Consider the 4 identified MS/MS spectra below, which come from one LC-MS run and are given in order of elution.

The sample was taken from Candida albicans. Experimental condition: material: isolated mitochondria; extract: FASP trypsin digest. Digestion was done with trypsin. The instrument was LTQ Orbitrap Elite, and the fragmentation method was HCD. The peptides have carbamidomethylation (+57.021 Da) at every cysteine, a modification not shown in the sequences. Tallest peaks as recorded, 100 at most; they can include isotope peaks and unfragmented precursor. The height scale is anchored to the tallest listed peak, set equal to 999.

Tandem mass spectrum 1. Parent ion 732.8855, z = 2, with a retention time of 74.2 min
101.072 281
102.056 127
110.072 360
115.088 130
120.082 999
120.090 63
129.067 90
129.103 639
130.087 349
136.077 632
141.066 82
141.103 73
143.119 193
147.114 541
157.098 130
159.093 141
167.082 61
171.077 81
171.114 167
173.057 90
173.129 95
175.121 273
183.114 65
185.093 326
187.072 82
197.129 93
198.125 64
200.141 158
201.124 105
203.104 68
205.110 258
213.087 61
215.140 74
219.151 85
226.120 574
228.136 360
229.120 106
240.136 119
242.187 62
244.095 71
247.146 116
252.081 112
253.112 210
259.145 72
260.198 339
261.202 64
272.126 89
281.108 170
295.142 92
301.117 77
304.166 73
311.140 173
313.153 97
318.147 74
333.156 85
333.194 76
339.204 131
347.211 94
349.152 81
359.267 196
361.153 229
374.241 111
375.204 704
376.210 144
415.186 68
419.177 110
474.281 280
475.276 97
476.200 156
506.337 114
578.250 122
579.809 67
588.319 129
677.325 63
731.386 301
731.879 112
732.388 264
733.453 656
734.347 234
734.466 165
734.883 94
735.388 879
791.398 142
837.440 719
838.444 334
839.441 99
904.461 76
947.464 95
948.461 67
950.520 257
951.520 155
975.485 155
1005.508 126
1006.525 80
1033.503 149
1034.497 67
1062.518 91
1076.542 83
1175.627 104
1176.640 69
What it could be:
- TTSPQLPSTEYLK (99%)
Matched peaks: {"147.114": "y1", "260.198": "y2", "837.440": "y7", "950.520": "y8", "1175.627": "y10", "588.319": "y10^2", "203.104": "b2", "129.103": "y1-H2O", "130.087": "y1-NH3", "242.187": "y2-H2O", "579.809": "y10-NH3^2", "185.093": "b2-H2O", "272.126": "b3-H2O", "295.142": "internal SPQ-H2O", "313.153": "internal SPQ", "339.204": "internal PQL", "415.186": "internal PSTE", "578.250": "internal PSTEY", "101.072": "Imm-Q", "102.056": "Imm-E", "136.077": "Imm-Y", "261.202": "y2+i", "838.444": "y7+i", "839.441": "y7+2i", "951.520": "y8+i", "1176.640": "y10+i"}

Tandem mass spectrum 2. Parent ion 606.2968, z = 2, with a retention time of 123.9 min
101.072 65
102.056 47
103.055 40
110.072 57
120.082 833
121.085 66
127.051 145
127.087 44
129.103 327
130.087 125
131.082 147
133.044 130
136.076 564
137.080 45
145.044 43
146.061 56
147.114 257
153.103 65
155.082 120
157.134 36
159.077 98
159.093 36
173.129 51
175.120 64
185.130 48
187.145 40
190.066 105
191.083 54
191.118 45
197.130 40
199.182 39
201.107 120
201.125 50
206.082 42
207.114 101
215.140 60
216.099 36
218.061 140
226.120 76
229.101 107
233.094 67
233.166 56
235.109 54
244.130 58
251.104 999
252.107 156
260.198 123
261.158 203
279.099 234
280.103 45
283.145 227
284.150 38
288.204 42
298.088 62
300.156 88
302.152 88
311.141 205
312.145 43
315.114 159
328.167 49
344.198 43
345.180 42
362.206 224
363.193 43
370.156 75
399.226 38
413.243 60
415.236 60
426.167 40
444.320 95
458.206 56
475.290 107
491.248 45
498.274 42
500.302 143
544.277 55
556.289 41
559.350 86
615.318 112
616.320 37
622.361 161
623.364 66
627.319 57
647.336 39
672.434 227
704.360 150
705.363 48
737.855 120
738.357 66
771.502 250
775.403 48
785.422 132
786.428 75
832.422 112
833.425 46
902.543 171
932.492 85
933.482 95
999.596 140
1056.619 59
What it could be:
- DYFYFLTNK with an M+1 precursor (99%)
Matched peaks: {"147.114": "y1", "261.158": "y2", "362.206": "y3", "475.290": "y4", "622.361": "y5", "785.422": "y6", "932.492": "y7", "279.099": "b2", "426.167": "b3", "129.103": "y1-H2O", "130.087": "y1-NH3", "244.130": "y2-NH3", "344.198": "y3-H2O", "345.180": "y3-NH3", "251.104": "a2", "120.082": "Imm-F", "136.076": "Imm-Y", "121.085": "Imm-F+i", "137.080": "Imm-Y+i", "252.107": "a2+i", "280.103": "b2+i", "623.364": "y5+i", "786.428": "y6+i"}

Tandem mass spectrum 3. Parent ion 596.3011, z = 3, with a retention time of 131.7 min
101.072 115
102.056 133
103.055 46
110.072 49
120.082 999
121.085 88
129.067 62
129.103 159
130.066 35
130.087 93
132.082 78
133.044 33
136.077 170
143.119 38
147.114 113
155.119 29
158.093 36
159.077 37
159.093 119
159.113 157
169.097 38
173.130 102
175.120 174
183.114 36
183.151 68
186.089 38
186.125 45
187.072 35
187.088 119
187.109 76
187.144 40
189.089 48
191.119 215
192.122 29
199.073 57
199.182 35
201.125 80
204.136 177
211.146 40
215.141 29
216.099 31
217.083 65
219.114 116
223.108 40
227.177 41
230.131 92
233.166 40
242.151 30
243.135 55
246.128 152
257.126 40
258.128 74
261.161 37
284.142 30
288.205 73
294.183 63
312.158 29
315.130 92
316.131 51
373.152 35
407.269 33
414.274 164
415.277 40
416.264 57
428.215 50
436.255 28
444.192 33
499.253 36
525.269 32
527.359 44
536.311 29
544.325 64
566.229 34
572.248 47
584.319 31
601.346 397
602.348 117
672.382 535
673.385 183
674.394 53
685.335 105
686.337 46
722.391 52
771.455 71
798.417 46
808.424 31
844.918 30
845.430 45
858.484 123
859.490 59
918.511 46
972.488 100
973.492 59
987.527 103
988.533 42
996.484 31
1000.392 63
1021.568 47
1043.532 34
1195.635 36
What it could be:
- VSEEFSSPDFILPIGK + a sodium ion in place of a proton (+21.982 Da) (site open) (90%)
Matched peaks: {"147.114": "y1", "204.136": "y2", "159.113": "y3^2", "414.274": "y4", "527.359": "y5", "1021.568": "y9", "1195.635": "y11", "187.109": "b2", "1000.392": "b9", "129.103": "y1-H2O", "130.087": "y1-NH3", "186.125": "y2-H2O", "169.097": "b2-H2O", "102.056": "Imm-E", "120.082": "Imm-F", "121.085": "Imm-F+i", "415.277": "y4+i"}

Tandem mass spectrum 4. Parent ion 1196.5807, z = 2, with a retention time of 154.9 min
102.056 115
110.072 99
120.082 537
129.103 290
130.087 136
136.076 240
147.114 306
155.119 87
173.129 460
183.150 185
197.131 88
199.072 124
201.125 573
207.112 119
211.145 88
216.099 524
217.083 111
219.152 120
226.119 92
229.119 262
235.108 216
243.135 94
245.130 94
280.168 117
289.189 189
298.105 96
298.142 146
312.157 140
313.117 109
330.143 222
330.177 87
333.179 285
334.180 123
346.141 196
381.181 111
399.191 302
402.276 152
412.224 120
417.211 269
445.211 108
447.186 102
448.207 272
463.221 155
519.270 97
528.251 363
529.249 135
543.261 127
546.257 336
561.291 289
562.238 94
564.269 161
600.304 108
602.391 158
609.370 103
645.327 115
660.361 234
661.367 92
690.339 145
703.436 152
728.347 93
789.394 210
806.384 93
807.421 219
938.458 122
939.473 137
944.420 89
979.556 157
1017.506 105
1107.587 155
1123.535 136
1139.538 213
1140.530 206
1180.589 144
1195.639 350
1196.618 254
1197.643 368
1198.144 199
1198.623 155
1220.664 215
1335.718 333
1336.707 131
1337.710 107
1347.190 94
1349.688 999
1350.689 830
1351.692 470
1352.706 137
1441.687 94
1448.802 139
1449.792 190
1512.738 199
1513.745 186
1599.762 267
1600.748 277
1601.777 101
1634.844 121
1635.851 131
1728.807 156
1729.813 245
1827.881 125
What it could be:
- TVESFVESYPISNMFVIDGEK with an M+1 precursor (99%)
Matched peaks: {"147.114": "y1", "333.179": "y3", "448.207": "y4", "561.291": "y5", "660.361": "y6", "807.421": "y7", "938.458": "y8", "1349.688": "y12", "1512.738": "y13", "1599.762": "y14", "1728.807": "y15", "1827.881": "y16", "201.125": "b2", "564.269": "b5", "1139.538": "b10", "129.103": "y1-H2O", "130.087": "y1-NH3", "312.157": "b3-H2O", "399.191": "b4-H2O", "546.257": "b5-H2O", "645.327": "b6-H2O", "173.129": "a2", "334.180": "internal SFV", "412.224": "internal PISN", "463.221": "internal VESF", "543.261": "internal PISNM", "102.056": "Imm-E", "120.082": "Imm-F", "136.076": "Imm-Y", "661.367": "y6+i", "1350.689": "y12+i", "1351.692": "y12+2i", "1352.706": "y12+3i", "1513.745": "y13+i", "1729.813": "y15+i"}